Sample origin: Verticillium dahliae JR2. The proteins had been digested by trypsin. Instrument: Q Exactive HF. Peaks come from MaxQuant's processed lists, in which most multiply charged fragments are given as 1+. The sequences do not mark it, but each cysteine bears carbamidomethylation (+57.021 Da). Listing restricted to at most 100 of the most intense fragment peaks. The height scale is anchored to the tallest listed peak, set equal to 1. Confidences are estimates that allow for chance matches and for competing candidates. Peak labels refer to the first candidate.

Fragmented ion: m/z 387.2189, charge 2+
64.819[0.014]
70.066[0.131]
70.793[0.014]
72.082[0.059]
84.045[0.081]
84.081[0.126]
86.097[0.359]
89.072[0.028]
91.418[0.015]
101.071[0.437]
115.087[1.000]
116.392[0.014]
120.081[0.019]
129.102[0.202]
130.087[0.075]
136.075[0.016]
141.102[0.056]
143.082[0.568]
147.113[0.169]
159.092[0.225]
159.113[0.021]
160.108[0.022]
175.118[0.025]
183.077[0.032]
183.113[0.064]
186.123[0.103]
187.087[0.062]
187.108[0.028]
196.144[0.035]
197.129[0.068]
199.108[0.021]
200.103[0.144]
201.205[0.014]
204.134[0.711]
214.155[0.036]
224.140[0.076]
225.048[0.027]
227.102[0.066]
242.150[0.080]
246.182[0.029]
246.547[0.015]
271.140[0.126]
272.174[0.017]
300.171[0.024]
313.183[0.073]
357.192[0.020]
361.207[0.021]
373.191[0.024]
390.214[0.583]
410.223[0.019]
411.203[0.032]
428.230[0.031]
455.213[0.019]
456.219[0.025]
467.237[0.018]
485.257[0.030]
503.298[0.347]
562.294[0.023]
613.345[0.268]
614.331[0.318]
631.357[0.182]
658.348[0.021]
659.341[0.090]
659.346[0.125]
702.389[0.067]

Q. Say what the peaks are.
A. {"84.045": "immonium Q-NH3", "84.081": "immonium K-NH3", "86.097": "immonium L/I", "101.071": "immonium Q", "115.087": "a2", "129.102": "y1-H2O", "130.087": "y1-NH3", "143.082": "b2", "147.113": "y1", "159.092": "immonium W", "186.123": "y2-H2O", "187.108": "y2-NH3", "200.103": "int(AQ)", "204.134": "y2", "214.155": "int(QL-CO)", "242.150": "int(QL)", "271.140": "b3", "272.174": "int(LW-CO)", "300.171": "int(LW)", "357.192": "int(LWG)", "373.191": "y3-NH3", "390.214": "y3", "428.230": "int(QLW)", "503.298": "y4", "614.331": "y5-NH3", "631.357": "y5", "702.389": "y6"}

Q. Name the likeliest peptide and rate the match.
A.
  AAQLWGK: secure